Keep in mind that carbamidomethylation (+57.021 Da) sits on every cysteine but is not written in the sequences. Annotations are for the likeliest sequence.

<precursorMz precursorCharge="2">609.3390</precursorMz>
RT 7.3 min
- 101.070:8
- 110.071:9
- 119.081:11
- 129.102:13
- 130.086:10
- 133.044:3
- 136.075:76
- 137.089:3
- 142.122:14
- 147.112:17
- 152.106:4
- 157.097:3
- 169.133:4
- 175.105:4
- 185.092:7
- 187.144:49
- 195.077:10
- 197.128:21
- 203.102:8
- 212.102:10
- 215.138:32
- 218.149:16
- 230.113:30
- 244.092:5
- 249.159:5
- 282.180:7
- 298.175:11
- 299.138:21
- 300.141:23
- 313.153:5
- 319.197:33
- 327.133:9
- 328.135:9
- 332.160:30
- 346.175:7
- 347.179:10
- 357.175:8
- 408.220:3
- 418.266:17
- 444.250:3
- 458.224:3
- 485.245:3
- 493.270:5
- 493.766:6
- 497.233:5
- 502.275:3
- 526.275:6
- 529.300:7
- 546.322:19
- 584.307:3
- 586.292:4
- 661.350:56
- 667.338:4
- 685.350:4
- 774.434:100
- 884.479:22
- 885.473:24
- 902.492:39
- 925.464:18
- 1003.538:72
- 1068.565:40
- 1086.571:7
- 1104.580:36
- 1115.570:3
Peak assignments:
  147.112 y1 +K
  218.149 y2 +A
  319.197 y3 +T
  418.266 y4 +V
  546.322 y5 +Q
  661.350 y6 +D
  774.434 y7 +L
  902.492 y8 +Q
  1003.538 y9 +T
  502.275 y9++
  1104.580 y10 +T
  215.138 b2 +IT
  129.102 y1-H2O
  130.086 y1-NH3
  529.300 y5-NH3
  884.479 y8-H2O
  885.473 y8-NH3
  493.270 y9-H2O++
  1086.571 y10-H2O
  197.128 b2-H2O
  298.175 b3-H2O
  187.144 a2
  175.105 TT-CO internal
  185.092 TT-H2O internal
  203.102 TT internal
  212.102 TQ-H2O internal
  230.113 TQ internal
  244.092 DQ internal
  357.175 QLD internal
  458.224 TQLD internal
  101.070 imm(Q)
Putative peptide: ITTQLDQVTAK (confidence 0.99)
Modified residues: none | Theoretical neutral mass: 1216.6663 Da | Intensity explained: 66% | Neutral mass: 1216.663 Da | Order not fixed by the main ion series: none

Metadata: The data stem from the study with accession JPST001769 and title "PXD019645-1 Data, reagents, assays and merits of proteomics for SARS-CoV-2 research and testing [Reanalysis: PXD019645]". Protease used: trypsin. Instrument for these spectra: Orbitrap Fusion Lumos.